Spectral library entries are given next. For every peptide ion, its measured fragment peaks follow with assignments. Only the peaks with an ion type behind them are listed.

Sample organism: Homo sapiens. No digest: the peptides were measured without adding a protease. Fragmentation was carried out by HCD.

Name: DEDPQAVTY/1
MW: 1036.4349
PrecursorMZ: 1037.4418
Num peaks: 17
217.0811 9 a2
245.0787 11 b2
283.1263 7 y2
297.1558 100 int(PQA)
341.1465 23 int(DPQ)
360.1028 27 b3
396.2250 37 int(PQAV)
412.1826 31 int(DPQA)
435.2292 6 y4-18
457.1568 11 b4
497.2720 6 int(PQAVT)
567.2006 9 b5-18
585.2170 18 b5
656.2540 61 b6
678.3430 7 y6
755.3289 33 b7
856.3780 6 b8
Match confidence: 0.99

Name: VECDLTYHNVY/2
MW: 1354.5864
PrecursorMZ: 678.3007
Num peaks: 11
110.0711 5 H immonium
136.0755 11 Y immonium
182.0817 15 y1
201.1237 100 a2
229.1189 58 b2
516.2269 17 int(TYHN)
532.2581 28 y4
695.3223 13 y5
1075.4691 23 b9
1127.4926 29 y9
1256.5410 16 y10
Match confidence: 0.99

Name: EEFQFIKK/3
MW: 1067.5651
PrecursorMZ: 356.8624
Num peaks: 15
120.0810 100 F immonium
129.1024 54 y1-18
130.0862 12 y1-17
147.1132 16 y1
241.0822 9 b2-18
257.1970 6 y2-18
258.1809 3 y2-17
268.1842 6 y4^2
275.2077 28 y2
323.7010 11 y5-17^2
388.2919 10 y3
405.7419 3 y6^2
535.3592 14 y4
646.3940 8 y5-17
663.4210 6 y5
Match confidence: 0.99

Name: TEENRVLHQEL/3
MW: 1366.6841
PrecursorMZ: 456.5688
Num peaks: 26
110.0715 53 H immonium
132.1021 36 y1
203.1028 100 a2
213.0875 13 b2-18
231.0977 36 b2
243.1342 30 y2-18
258.1091 20 int(QE)
266.1254 15 int(HQ)
371.1931 33 y3-18
389.2028 11 y3
395.1689 8 int(HQE)
481.2512 12 b8-18^2
490.2558 20 b8^2
496.2701 10 y8-17^2
499.2642 9 int(ENRV)
526.2619 19 y4
554.2819 18 b9^2
560.2952 14 y9-18^2
560.7925 27 y9-17^2
569.3015 42 y9^2
624.8215 13 y10-18^2
625.3149 30 y10-17^2
633.8257 33 y10^2
814.4410 8 a7
842.4370 23 b7
979.4983 13 b8
Match confidence: 0.99

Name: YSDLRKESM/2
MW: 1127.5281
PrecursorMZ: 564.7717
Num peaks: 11
136.0757 100 Y immonium
150.0585 15 y1
223.1075 28 a2
237.0909 14 y2
251.1039 14 b2
366.1313 14 b3
382.2107 20 b6^2
556.2621 16 prec-17^2
763.4146 45 b6
878.4453 37 y7
965.4797 37 y8
Match confidence: 0.99

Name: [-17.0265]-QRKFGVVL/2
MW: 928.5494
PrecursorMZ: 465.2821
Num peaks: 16
120.0809 13 F immonium
132.1019 20 y1
231.1705 30 y2
268.1396 6 b2
350.2003 36 b6^2
396.2378 8 b3
399.7343 15 b7^2
456.2734 7 prec-18^2
525.2944 3 b4-18
543.3051 5 b4
600.3235 20 b5
671.3973 61 a6
682.3721 4 b6-17
699.3938 100 b6
770.4670 21 a7
798.4625 21 b7
Match confidence: 0.99